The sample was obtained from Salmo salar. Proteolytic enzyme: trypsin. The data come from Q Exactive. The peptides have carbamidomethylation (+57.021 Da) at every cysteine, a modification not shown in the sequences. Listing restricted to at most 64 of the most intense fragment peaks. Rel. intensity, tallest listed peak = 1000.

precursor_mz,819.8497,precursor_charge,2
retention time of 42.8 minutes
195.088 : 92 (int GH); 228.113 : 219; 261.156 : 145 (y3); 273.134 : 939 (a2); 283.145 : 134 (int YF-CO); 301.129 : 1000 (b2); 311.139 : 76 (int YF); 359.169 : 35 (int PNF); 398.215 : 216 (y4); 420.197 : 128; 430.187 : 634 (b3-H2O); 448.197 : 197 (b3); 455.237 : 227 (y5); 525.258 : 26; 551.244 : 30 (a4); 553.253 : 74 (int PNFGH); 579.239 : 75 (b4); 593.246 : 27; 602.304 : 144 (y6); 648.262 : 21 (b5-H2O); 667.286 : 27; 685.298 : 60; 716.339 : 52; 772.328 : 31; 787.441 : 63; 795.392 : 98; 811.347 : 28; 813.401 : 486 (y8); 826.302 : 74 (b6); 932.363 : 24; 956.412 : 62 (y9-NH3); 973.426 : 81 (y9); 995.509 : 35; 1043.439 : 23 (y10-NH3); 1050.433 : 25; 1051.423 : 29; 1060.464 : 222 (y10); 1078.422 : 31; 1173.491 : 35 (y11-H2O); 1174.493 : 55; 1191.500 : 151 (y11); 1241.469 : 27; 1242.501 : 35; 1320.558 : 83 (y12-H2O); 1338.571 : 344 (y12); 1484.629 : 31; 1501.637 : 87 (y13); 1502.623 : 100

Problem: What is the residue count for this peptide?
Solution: 14 amino acid residues.

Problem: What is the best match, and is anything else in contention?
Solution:
  HYFMSCPNFGHGGK | 99%